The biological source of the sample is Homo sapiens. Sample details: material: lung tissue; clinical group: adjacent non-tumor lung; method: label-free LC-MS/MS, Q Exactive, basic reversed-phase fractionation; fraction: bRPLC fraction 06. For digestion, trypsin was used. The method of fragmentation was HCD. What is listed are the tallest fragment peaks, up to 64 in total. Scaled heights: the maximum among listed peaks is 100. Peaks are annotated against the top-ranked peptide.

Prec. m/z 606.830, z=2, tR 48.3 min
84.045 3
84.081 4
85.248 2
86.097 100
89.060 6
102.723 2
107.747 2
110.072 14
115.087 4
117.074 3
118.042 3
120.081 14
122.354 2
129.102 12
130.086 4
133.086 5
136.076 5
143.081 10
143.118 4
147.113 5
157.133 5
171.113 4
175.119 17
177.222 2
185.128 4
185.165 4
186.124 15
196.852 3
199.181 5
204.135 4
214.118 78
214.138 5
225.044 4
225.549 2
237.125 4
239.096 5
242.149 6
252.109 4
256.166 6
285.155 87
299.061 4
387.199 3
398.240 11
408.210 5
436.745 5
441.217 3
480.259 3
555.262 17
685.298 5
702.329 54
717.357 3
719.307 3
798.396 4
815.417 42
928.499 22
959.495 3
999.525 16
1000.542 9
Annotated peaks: 84.045 Imm-E-H2O, 86.097 Imm-L/I, 110.072 Imm-H, 120.081 Imm-F, 157.133 IA-CO internal, 175.119 y1, 185.128 IA internal, 186.124 a2, 214.118 b2, 252.109 NH internal, 285.155 b3, 398.240 b4, 408.210 y6++, 441.217 y3, 555.262 y4, 685.298 y5-NH3, 702.329 y5, 798.396 y6-NH3, 815.417 y6, 928.499 y7, 999.525 y8
Rank 1: (+43.01)-GIALIFNHER
Confidence: 99%
Lower-ranked matches: n/a
Molecular formula: C54H85N17O15; Calculated mass: 1211.6411 Da; Bond coverage: 7 of 9; Source protein: Caspase-6 (CASP6, P55212); Location: 45-54; Precursor neutral mass: 1211.645 Da; Residues whose order the peaks leave open: G1-I2, H8-E9